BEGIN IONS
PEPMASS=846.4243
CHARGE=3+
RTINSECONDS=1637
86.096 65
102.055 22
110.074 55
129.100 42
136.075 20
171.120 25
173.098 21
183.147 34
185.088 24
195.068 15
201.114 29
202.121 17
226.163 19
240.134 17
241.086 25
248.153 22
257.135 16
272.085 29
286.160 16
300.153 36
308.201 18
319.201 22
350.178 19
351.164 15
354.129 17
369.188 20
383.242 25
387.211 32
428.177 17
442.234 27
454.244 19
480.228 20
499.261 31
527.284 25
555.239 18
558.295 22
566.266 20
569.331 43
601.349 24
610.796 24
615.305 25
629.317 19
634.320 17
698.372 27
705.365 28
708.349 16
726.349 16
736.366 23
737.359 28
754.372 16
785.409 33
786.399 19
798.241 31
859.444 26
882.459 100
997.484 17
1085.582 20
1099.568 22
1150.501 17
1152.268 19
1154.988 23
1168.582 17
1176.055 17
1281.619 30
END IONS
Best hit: [Gln->pyro-Glu]-QKELFNLQDISQIDPSELHATK (good, 90%)
Formula: C112H177N29O38
Calculated mass: 2536.2809 Da
Precursor mass error: -11.8 ppm
Explained intensity: 44%
Cleavages seen: 11 of 21
Identified fragments:
- y2+, 248.153
- y3+, 319.201
- y5+, 569.331
- y6+, 698.372
- y7+, 785.409
- y8+, 882.459
- y9+, 997.484
- y9++, 499.261
- b2+, 240.134
- b3+, 369.188
- b3++, 185.088
- b5+, 629.317
- b9+, 1099.568
- y1-H2O+, 129.100
- y11-H2O++, 610.796
- b3-H2O+, 351.164
- b6-NH3+, 726.349
- b11-H2O+, 1281.619
- b12-H2O++, 705.365
- imm L/I, 86.096
- imm E, 102.055
- imm H, 110.074
- y7+ 13C, 786.399

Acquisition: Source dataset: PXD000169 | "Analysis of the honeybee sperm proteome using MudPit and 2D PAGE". Species of origin: Apis mellifera. Semen from mature males pooled, sperm pelleted by repeated centrifugation in Hayes solution; trypsin digestion; MudPIT: strong cation exchange then C18 reverse-phase HPLC on Agilent QTOF; 2D PAGE spots on C18 with Agilent ion trap. Sample details: material: sperm; time: adult male, 2-3 weeks after emergence; method: MudPIT, strong cation exchange then C18, Agilent QTOF. Proteins were cut into peptides with trypsin.